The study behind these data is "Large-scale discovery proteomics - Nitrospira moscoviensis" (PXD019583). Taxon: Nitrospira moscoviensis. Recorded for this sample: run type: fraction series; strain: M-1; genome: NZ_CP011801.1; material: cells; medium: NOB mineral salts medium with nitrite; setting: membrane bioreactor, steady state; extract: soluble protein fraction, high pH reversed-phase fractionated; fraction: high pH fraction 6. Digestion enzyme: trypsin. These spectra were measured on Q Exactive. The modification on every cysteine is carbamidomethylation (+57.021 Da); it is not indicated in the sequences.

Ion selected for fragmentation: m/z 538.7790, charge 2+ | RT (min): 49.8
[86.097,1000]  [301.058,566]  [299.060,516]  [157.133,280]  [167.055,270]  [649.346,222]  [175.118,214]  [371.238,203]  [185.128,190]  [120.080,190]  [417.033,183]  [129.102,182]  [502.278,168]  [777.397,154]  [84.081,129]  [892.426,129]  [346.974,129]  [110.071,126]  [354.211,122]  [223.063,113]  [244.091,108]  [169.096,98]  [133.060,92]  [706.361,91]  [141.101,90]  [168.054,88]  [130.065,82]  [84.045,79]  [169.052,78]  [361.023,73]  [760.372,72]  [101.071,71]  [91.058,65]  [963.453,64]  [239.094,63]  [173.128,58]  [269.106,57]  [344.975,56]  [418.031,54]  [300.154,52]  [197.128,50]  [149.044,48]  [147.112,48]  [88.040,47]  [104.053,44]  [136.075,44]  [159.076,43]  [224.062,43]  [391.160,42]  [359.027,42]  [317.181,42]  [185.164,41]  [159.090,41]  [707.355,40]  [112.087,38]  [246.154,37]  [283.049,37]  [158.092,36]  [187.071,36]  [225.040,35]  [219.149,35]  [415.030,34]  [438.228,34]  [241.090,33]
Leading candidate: LADQFMPVR (high)
Modifications: none
Calculated monoisotopic mass: 1075.5485 Da
Precursor error: -4.6 ppm
Intensity explained: 48%
Cleavages seen: 7 of 8
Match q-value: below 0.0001
Taxon: Nitrospira moscoviensis
Observed mass: 1075.543 Da
What each peak is:
Imm-Q-NH3: 84.045
Imm-L/I: 86.097
Imm-D: 88.040
Imm-Q: 101.071
Imm-M: 104.053
Imm-R-NH3: 112.087
Imm-F: 120.080
a2: 157.133
y1-NH3: 158.092
int AD-CO: 159.076
y1: 175.118
b2: 185.128
int AD: 187.071
int PV: 197.128
int DQ: 244.091
b3: 300.154
y3-NH3: 354.211
y3: 371.238
int DQF: 391.160
y4: 502.278
y5: 649.346
y6-NH3: 760.372
y6: 777.397
y7: 892.426
y8: 963.453